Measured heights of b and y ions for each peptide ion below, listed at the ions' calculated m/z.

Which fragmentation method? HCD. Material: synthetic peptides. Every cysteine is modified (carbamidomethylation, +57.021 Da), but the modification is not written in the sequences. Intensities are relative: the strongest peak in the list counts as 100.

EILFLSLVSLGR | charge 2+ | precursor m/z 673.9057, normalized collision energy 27
1. Masse 232.140 Int. 6.5 y2
2. Masse 243.134 Int. 30.2 b2
3. Masse 345.224 Int. 5.5 y3
4. Masse 356.218 Int. 30.5 b3
5. Masse 432.257 Int. 22.8 y4
6. Masse 503.286 Int. 22.1 b4
7. Masse 531.325 Int. 35.3 y5
8. Masse 616.370 Int. 8.4 b5
9. Masse 644.409 Int. 35.5 y6
10. Masse 731.441 Int. 100.0 y7
11. Masse 844.525 Int. 54.5 y8
12. Masse 991.594 Int. 52.7 y9
13. Masse 1104.678 Int. 33.1 y10

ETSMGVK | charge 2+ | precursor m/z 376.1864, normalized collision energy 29
1. Masse 147.113 Int. 61.6 y1
2. Masse 217.625 Int. 0.5 y4^2
3. Masse 231.098 Int. 2.2 b2
4. Masse 246.181 Int. 12.6 y2
5. Masse 261.141 Int. 3.4 y5^2
6. Masse 303.203 Int. 100.0 y3
7. Masse 311.665 Int. 2.2 y6^2
8. Masse 434.243 Int. 37.7 y4
9. Masse 521.275 Int. 72.2 y5
10. Masse 622.323 Int. 9.1 y6

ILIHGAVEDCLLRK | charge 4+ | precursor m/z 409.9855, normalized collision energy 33
1. Masse 147.113 Int. 13.8 y1
2. Masse 227.175 Int. 11.8 b2
3. Masse 265.195 Int. 5.0 y4^2
4. Masse 303.214 Int. 13.5 y2
5. Masse 345.210 Int. 34.8 y5^2
6. Masse 402.723 Int. 14.0 y6^2
7. Masse 416.298 Int. 49.5 y3
8. Masse 433.228 Int. 100.0 y11^3
9. Masse 467.245 Int. 9.1 y7^2
10. Masse 470.922 Int. 10.6 y12^3
11. Masse 508.617 Int. 5.4 y13^3
12. Masse 516.779 Int. 12.8 y8^2
13. Masse 529.382 Int. 31.2 y4
14. Masse 552.298 Int. 7.9 y9^2
15. Masse 580.808 Int. 50.1 y10^2
16. Masse 605.377 Int. 3.1 b6
17. Masse 649.338 Int. 50.4 y11^2
18. Masse 689.413 Int. 31.7 y5
19. Masse 804.440 Int. 32.7 y6
20. Masse 933.482 Int. 26.3 y7
21. Masse 1032.551 Int. 9.6 y8
22. Masse 1103.588 Int. 6.7 y9
23. Masse 1160.609 Int. 13.4 y10

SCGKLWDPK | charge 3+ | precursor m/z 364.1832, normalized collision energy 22
1. Masse 147.113 Int. 27.2 y1
2. Masse 244.166 Int. 100.0 y2
3. Masse 248.070 Int. 16.0 b2
4. Masse 366.679 Int. 2.8 b6^2
5. Masse 422.240 Int. 7.0 y7^2
6. Masse 424.192 Int. 35.5 b7^2
7. Masse 502.255 Int. 2.5 y8^2
8. Masse 546.270 Int. 5.5 b5
9. Masse 658.356 Int. 3.4 y5

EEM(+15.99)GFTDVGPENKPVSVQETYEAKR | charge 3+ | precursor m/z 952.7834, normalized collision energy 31
1. Masse 175.119 Int. 19.7 y1
2. Masse 259.092 Int. 10.3 b2
3. Masse 374.251 Int. 10.4 y3
4. Masse 406.128 Int. 10.5 b3
5. Masse 463.149 Int. 4.9 b4
6. Masse 605.807 Int. 4.8 y10^2
7. Masse 666.357 Int. 5.6 y5
8. Masse 703.867 Int. 23.0 y12^2
9. Masse 767.405 Int. 18.4 y6
10. Masse 767.915 Int. 12.5 y13^2
11. Masse 824.936 Int. 9.6 y14^2
12. Masse 896.447 Int. 14.9 y7
13. Masse 937.984 Int. 35.5 y16^2
14. Masse 966.495 Int. 100.0 y17^2
15. Masse 1016.029 Int. 39.7 y18^2
16. Masse 1024.506 Int. 31.4 y8
17. Masse 1073.542 Int. 32.7 y19^2
18. Masse 1123.574 Int. 7.7 y9
19. Masse 1124.066 Int. 61.2 y20^2
20. Masse 1197.600 Int. 8.4 y21^2
21. Masse 1210.606 Int. 24.6 y10
22. Masse 1226.111 Int. 30.7 y22^2
23. Masse 1309.675 Int. 6.5 y11
24. Masse 1406.727 Int. 86.4 y12

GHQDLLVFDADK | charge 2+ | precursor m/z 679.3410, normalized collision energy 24
1. Masse 147.113 Int. 8.7 y1
2. Masse 195.088 Int. 100.0 b2
3. Masse 262.140 Int. 7.4 y2
4. Masse 323.146 Int. 24.6 b3
5. Masse 333.177 Int. 14.0 y3
6. Masse 438.173 Int. 12.4 b4
7. Masse 448.204 Int. 10.0 y4
8. Masse 513.256 Int. 0.3 b9^2
9. Masse 551.257 Int. 15.3 b5
10. Masse 582.301 Int. 1.8 y10^2
11. Masse 595.272 Int. 22.1 y5
12. Masse 650.830 Int. 12.2 y11^2
13. Masse 664.341 Int. 20.2 b6
14. Masse 694.341 Int. 19.7 y6
15. Masse 763.410 Int. 16.7 b7
16. Masse 807.425 Int. 15.2 y7
17. Masse 910.478 Int. 4.7 b8
18. Masse 920.509 Int. 9.1 y8
19. Masse 1025.505 Int. 5.3 b9
20. Masse 1035.536 Int. 25.9 y9
21. Masse 1096.542 Int. 2.3 b10
22. Masse 1163.594 Int. 44.1 y10
23. Masse 1211.569 Int. 3.9 b11

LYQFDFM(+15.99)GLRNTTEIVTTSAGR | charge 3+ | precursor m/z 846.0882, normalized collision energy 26
1. Masse 175.119 Int. 16.4 y1
2. Masse 277.155 Int. 37.1 b2
3. Masse 390.210 Int. 12.6 y4
4. Masse 405.213 Int. 38.6 b3
5. Masse 491.257 Int. 19.2 y5
6. Masse 552.282 Int. 11.6 b4
7. Masse 592.305 Int. 71.1 y6
8. Masse 691.373 Int. 64.5 y7
9. Masse 703.373 Int. 18.2 y13^2
10. Masse 788.426 Int. 13.9 y15^2
11. Masse 804.457 Int. 25.0 y8
12. Masse 861.944 Int. 18.3 y16^2
13. Masse 866.904 Int. 15.4 b14^2
14. Masse 933.500 Int. 30.2 y9
15. Masse 935.478 Int. 11.1 y17^2
16. Masse 992.991 Int. 56.4 y18^2
17. Masse 1034.548 Int. 39.1 y10
18. Masse 1066.526 Int. 76.8 y19^2
19. Masse 1130.555 Int. 100.0 y20^2

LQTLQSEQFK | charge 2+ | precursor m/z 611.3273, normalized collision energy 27
1. Masse 147.113 Int. 4.0 y1
2. Masse 242.150 Int. 49.0 b2
3. Masse 294.181 Int. 6.2 y2
4. Masse 343.198 Int. 16.2 b3
5. Masse 383.690 Int. 1.0 y6^2
6. Masse 422.240 Int. 5.4 y3
7. Masse 440.232 Int. 1.4 y7^2
8. Masse 456.282 Int. 1.8 b4
9. Masse 490.756 Int. 0.8 y8^2
10. Masse 551.282 Int. 4.9 y4
11. Masse 554.785 Int. 4.5 y9^2
12. Masse 584.340 Int. 1.4 b5
13. Masse 638.314 Int. 23.5 y5
14. Masse 766.373 Int. 23.7 y6
15. Masse 800.415 Int. 0.3 b7
16. Masse 879.457 Int. 24.1 y7
17. Masse 928.473 Int. 0.6 b8
18. Masse 980.505 Int. 100.0 y8
19. Masse 1075.542 Int. 0.8 b9
20. Masse 1108.563 Int. 2.6 y9

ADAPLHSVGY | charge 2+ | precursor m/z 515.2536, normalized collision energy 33
1. Masse 182.081 Int. 96.1 y1
2. Masse 187.071 Int. 100.0 b2
3. Masse 239.103 Int. 79.7 y2
4. Masse 258.108 Int. 16.1 b3
5. Masse 338.177 Int. 4.4 y6^2
6. Masse 355.161 Int. 3.7 b4
7. Masse 386.703 Int. 45.3 y7^2
8. Masse 422.222 Int. 9.9 y8^2
9. Masse 424.717 Int. 1.4 b9^2
10. Masse 425.203 Int. 2.2 y4
11. Masse 468.245 Int. 3.2 b5
12. Masse 562.262 Int. 34.5 y5
13. Masse 675.346 Int. 15.6 y6
14. Masse 692.336 Int. 13.4 b7
15. Masse 772.399 Int. 63.5 y7
16. Masse 791.405 Int. 9.3 b8
17. Masse 843.436 Int. 26.5 y8
18. Masse 848.426 Int. 17.1 b9
19. Masse 958.463 Int. 8.5 y9

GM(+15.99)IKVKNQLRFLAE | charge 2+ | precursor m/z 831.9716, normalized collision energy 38
1. Masse 148.060 Int. 7.6 y1
2. Masse 205.064 Int. 72.3 b2
3. Masse 219.098 Int. 4.8 y2
4. Masse 318.148 Int. 9.4 b3
5. Masse 545.312 Int. 8.0 b5
6. Masse 559.819 Int. 4.9 y9^2
7. Masse 592.850 Int. 2.7 b10^2
8. Masse 609.354 Int. 2.6 y10^2
9. Masse 635.351 Int. 11.7 y5
10. Masse 673.401 Int. 11.4 y11^2
11. Masse 673.407 Int. 11.4 b6
12. Masse 748.435 Int. 13.9 y6
13. Masse 758.445 Int. 2.4 b13^2
14. Masse 876.494 Int. 15.6 y7
15. Masse 990.537 Int. 54.2 y8
16. Masse 1118.632 Int. 100.0 y9
17. Masse 1217.700 Int. 72.2 y10
18. Masse 1345.795 Int. 29.6 y11
19. Masse 1458.879 Int. 4.5 y12